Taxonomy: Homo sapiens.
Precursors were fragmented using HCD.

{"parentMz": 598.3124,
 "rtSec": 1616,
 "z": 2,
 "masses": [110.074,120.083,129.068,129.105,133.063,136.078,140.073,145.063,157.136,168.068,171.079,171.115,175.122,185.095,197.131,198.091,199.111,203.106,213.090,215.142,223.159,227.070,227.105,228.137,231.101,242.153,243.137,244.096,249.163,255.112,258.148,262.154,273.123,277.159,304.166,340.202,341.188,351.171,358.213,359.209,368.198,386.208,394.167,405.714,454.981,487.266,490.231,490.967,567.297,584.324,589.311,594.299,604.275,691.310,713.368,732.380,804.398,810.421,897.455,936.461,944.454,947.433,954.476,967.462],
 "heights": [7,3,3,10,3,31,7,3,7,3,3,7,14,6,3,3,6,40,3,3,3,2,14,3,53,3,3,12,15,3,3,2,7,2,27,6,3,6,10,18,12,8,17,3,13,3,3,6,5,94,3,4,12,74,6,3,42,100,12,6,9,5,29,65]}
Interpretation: AGLGSPEPGAPSR
Assignment confidence: 0.99
Modifications: none
Monoisotopic mass: 1194.5993 Da
Precursor error: +9.1 ppm
Intensity explained: 38%
Backbone bonds with an ion: 10 of 12
Source protein: Erythroferrone (ERFE, Q4G0M1)
Protein's organism: Homo sapiens
Measured neutral mass: 1194.610 Da
Order not fixed by the main ion series: A1-G2, G9-A10
Assigned peaks: 175.12 y1; 262.15 y2; 359.21 y3; 487.27 y5; 584.32 y6; 713.37 y7; 810.42 y8; 405.71 y8(2+); 897.46 y9; 954.48 y10; 129.07 b2; 242.15 b3; 386.21 b5; 567.30 y6-17; 936.46 y10-18; 368.20 b5-18; 594.30 b7-18; 358.21 a5; 589.31 precursor-18(2+); 228.14 int(GLG); 258.15 int(LGS)